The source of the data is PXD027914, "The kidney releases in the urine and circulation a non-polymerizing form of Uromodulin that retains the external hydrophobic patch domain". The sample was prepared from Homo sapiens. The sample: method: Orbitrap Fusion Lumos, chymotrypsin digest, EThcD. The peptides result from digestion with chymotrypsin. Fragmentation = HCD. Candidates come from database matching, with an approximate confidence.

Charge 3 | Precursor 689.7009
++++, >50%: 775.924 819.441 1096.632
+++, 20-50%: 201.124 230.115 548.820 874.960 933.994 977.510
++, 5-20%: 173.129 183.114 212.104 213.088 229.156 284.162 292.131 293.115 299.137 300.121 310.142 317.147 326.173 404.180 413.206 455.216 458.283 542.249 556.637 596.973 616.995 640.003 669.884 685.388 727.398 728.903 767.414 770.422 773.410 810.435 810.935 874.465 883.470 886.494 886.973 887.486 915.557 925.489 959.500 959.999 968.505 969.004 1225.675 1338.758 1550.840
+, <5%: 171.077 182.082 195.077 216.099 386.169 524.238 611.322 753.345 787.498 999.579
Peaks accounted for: [(1096.632, "y9"), (775.924, "y13++"), (819.441, "y14++"), (977.510, "y17++"), (933.994, "y16++"), (874.960, "y15-NH3++"), (548.820, "y9++"), (230.115, "TQ internal"), (201.124, "b2"), (173.129, "a2"), (455.216, "PDLE internal"), (1225.675, "y10"), (886.494, "y7"), (773.410, "y6"), (317.147, "STQ internal"), (284.162, "b3-H2O"), (669.884, "y11++"), (883.470, "y15++"), (1550.840, "y13"), (310.142, "y2"), (969.004, "y17-NH3++"), (292.131, "y2-H2O"), (299.137, "STQ-H2O internal"), (874.465, "y15-H2O++"), (213.088, "PD internal"), (293.115, "y2-NH3"), (326.173, "PDL internal"), (300.121, "SPD internal"), (810.935, "y14-NH3++"), (1338.758, "y11"), (968.505, "y17-H2O++"), (727.398, "y12++"), (212.104, "TQ-H2O internal"), (810.435, "y14-H2O++"), (404.180, "STQS internal"), (183.114, "b2-H2O"), (413.206, "b4-NH3"), (925.489, "y16-NH3++"), (767.414, "y13-NH3++"), (999.579, "y8"), (216.099, "QS internal"), (182.082, "y1")]
Assignment: ISTQSPDLEPILRHGIQY (prob. 99%)
Calculated mass: 2066.0797 Da | Error: +0.6 ppm | Share of listed intensity explained: 83% | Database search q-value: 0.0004 | Protein match: Kininogen-1 (KNG1, P01042) | Species: Homo sapiens | Neutral mass: 2066.081 Da